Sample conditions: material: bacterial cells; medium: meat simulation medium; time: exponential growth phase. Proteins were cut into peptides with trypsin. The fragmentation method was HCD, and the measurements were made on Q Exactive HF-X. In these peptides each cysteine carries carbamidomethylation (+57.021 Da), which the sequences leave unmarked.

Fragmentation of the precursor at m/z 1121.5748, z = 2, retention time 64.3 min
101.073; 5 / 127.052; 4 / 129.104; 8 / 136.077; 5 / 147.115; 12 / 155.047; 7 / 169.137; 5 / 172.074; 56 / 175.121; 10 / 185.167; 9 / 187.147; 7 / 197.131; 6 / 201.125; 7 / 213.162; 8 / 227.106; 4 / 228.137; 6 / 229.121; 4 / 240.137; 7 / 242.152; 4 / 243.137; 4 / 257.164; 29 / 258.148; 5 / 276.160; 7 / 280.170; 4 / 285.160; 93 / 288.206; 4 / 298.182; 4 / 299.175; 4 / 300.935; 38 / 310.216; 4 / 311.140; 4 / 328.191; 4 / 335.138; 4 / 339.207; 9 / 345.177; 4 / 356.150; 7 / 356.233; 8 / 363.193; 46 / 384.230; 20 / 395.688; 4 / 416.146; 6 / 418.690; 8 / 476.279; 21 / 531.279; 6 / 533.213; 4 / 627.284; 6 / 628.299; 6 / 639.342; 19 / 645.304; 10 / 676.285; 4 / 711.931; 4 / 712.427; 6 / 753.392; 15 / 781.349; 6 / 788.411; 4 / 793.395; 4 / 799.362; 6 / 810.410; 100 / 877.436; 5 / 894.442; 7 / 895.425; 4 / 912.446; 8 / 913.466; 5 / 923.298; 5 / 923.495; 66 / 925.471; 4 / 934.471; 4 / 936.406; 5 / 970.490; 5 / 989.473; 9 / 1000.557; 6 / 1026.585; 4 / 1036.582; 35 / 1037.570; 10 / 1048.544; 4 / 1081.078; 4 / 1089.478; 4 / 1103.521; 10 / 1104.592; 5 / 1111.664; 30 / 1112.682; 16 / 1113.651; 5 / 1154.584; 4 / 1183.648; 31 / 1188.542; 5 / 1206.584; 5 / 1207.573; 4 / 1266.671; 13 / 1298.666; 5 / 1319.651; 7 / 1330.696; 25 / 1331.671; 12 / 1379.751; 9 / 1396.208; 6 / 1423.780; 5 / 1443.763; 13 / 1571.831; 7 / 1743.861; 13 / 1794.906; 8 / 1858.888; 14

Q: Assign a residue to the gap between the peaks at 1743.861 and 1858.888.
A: The gap equals 115.027 and corresponds to aspartate (D), which has a residue mass of 115.027.

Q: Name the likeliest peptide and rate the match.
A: GNIVDGDQLM[+15.9949]FIIGNYLSEK (confidence 0.99)

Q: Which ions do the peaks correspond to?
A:
m/z 101.07: immonium Q
m/z 129.10: y_1-H2O
m/z 136.08: immonium Y
m/z 147.12: y_1
m/z 155.05: b_2-NH3
m/z 172.07: b_2
m/z 185.17: int IV-CO
m/z 201.13: int LS
m/z 213.16: int IV
m/z 228.14: int NI
m/z 242.15: int QL
m/z 257.16: a_3
m/z 258.15: y_2-H2O
m/z 276.16: y_2
m/z 285.16: b_3
m/z 328.19: int IVD
m/z 335.14: int GNY
m/z 345.18: y_3-H2O
m/z 356.23: a_4
m/z 363.19: y_3
m/z 384.23: b_4
m/z 416.15: int DGDQ
m/z 476.28: y_4
m/z 639.34: y_5
m/z 753.39: y_6
m/z 781.35: b_8-H2O
m/z 793.40: y_7-NH3
m/z 799.36: b_8
m/z 810.41: y_7
m/z 894.44: b_9-H2O
m/z 895.43: b_9-NH3
m/z 912.45: b_9
m/z 923.50: y_8
m/z 970.49: y_17-H2O 2+
m/z 1036.58: y_9
m/z 1183.65: y_10
m/z 1188.54: b_11-H2O
m/z 1319.65: b_12
m/z 1330.70: y_11
m/z 1443.76: y_12
m/z 1571.83: y_13
m/z 1743.86: y_15
m/z 1794.91: y_16-CH4SO
m/z 1858.89: y_16

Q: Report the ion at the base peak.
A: That's y_7 at m/z 810.410, in other words the last 7 residues (GNYLSEK), charge 1+.